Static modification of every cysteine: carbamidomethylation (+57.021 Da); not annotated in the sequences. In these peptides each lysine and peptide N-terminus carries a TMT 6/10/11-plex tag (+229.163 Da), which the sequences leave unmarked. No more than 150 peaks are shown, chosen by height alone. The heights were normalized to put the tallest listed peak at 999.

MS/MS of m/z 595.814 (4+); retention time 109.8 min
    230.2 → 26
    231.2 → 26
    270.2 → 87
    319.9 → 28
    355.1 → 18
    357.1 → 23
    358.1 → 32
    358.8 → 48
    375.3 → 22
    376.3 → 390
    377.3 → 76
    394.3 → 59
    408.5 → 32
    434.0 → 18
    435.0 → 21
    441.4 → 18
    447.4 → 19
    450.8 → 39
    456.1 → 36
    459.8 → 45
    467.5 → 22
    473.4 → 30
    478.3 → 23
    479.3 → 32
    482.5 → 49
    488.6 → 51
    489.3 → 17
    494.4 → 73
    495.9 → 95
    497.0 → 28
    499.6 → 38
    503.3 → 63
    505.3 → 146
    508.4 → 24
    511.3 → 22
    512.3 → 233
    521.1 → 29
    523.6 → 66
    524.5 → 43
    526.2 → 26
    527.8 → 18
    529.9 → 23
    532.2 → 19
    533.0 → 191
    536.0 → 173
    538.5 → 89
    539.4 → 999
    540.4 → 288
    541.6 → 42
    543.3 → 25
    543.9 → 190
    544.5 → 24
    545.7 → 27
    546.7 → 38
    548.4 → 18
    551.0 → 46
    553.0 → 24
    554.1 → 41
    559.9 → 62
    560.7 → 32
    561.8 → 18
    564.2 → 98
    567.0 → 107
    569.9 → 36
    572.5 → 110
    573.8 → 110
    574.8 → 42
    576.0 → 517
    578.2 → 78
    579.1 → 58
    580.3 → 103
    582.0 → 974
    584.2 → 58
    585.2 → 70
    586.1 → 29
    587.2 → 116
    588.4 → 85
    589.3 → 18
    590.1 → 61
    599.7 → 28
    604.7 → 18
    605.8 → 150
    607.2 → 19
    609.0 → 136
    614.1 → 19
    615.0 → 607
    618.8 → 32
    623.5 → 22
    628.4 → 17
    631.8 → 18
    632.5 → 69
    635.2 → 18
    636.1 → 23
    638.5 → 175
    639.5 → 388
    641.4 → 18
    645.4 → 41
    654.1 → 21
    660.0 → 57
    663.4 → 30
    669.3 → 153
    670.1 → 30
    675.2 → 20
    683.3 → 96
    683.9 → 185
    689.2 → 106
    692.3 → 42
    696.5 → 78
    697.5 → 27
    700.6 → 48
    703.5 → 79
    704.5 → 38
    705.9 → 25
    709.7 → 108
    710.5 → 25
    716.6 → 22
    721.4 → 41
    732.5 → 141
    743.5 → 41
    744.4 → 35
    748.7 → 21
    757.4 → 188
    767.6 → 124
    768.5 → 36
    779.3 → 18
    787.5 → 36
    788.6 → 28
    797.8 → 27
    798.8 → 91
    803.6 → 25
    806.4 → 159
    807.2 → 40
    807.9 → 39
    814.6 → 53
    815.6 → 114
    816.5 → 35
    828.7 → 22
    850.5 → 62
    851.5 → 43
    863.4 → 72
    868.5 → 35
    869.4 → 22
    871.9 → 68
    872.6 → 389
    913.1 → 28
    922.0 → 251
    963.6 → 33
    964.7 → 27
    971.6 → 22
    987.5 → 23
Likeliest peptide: ATADDFIHQHFTEVYK (0.99)
Molecular formula: C104[13C]8H164N24[15N]2O31
Calculated mass: 2379.2265 Da
Share of listed intensity explained: 34%
Bonds covered: 9 of 15
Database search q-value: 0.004
Protein: Kelch-like protein 7 (KLHL7, Q8IXQ5)
Organism: Homo sapiens
Order not fixed by the main ion series: A1-D5, F6-I7, H8-Q9
Ion assignments:
- y_2++, 270.2
- y_1, 376.3
- y_1 isotope, 377.3
- y_2, 539.4
- y_2 isotope, 540.4
- b_13+++, 582.0
- b_9++, 615.0
- y_3, 638.5
- b_15+++, 669.3
- b_10++, 683.3
- b_5, 703.5
- b_5 isotope, 704.5
- y_9++, 709.7
- y_4, 767.6
- y_4 isotope, 768.5
- y_5, 868.5
- y_5 isotope, 869.4
- b_7, 963.6

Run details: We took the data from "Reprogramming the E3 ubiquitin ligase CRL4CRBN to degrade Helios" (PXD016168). The specimen is from Homo sapiens. Sample details: run type: fraction series; strain: Jurkat; material: cells; health: T-cell acute lymphoblastic leukemia cell line; time: 4 hours; tmt channels: vehicle (DMSO) x3, ALV1 1 µM, ALV2 1 µM; fraction: 22. Cleaved with trypsin. Mass spectrometer: Orbitrap Fusion Lumos. Fragmentation method: CID. Fragment m/z values are accurate only to about 0.5.